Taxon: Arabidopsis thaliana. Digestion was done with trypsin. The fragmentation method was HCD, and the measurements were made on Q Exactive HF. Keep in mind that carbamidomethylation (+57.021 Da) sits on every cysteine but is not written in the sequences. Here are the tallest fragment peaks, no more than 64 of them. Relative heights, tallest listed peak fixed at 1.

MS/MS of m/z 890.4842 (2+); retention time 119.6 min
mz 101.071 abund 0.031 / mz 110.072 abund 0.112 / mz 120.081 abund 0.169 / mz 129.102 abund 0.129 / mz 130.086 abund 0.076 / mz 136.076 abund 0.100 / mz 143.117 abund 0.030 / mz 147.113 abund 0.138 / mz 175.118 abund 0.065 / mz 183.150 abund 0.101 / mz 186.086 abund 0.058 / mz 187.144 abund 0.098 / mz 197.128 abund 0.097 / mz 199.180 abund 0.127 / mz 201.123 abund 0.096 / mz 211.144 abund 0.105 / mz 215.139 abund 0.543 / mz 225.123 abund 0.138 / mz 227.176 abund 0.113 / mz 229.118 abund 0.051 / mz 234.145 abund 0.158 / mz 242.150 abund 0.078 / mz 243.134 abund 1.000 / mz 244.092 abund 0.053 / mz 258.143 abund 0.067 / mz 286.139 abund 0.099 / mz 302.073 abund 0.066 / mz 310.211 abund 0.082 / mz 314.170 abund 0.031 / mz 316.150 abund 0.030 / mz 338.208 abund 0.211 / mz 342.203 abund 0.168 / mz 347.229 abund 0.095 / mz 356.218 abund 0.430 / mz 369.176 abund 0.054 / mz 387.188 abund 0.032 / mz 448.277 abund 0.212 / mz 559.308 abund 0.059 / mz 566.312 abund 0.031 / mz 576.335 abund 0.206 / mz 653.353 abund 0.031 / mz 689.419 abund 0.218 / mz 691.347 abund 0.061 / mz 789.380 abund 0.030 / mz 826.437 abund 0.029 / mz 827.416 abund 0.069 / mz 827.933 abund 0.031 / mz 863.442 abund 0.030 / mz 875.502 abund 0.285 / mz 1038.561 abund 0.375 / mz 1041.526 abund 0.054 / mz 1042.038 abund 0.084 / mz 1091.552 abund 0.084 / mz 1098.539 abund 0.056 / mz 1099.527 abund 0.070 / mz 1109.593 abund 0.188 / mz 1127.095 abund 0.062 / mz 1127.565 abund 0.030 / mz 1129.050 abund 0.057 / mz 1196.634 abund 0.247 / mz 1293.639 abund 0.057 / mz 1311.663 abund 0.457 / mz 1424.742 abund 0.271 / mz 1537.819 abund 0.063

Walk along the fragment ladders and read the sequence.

Precursor m/z = 890.4842, charge = 2+, neutral mass = 1778.954 Da.

y series (read from the C-terminus; start 19.018, water plus a proton):
y1 147.113: +128.095 = K
y2 234.145: +87.032 = S
y3 347.229: +113.084 = L/I
y4 448.277: +101.048 = T
y5 576.335: +128.058 = Q
y6 689.419: +113.084 = L/I
y7 875.502: +186.083 = W
y8 1038.561: +163.059 = Y
y9 1109.593: +71.032 = A
y10 1196.634: +87.041 = S
y11 1311.663: +115.029 = D
y12 1424.742: +113.079 = L/I
y13 1537.819: +113.077 = L/I
Mass difference, last y ion to MH+: 242.14 = a gap (could be E + L/I, or K + N, in either order)

The b series goes from the N-terminus, and its starting value is a proton (1.007):
b2 243.134: +242.127 = a gap (could be E + L/I, or K + N, in either order)
b3 356.218: +113.084 = L/I

The steps fix [242.127]LLDSAYWLQTLSK, where a mass stands for residues that they leave open. Read L as L or I.

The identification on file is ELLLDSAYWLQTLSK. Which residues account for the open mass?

EL weighs 242.127, for the gap of 242.127.
Its calculated mass is 1778.945 Da, and the precursor gives 1778.954.

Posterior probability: 0.99
Assignments:
101.071,imm. Q
129.102,y1-H2O
130.086,y1-NH3
136.076,imm. Y
147.113,y1
199.180,internal LL-CO
201.123,internal LS
215.139,a2
225.123,b2-H2O
227.176,internal LL
229.118,internal LD
234.145,y2
242.150,internal LQ
243.134,b2
316.150,internal LDS
338.208,b3-H2O
342.203,internal LLD
347.229,y3
356.218,b3
387.188,internal LDSA
448.277,y4
559.308,y5-NH3
576.335,y5
653.353,b6-H2O
689.419,y6
875.502,y7
1038.561,y8
1109.593,y9
1196.634,y10
1293.639,y11-H2O
1311.663,y11
1424.742,y12
1537.819,y13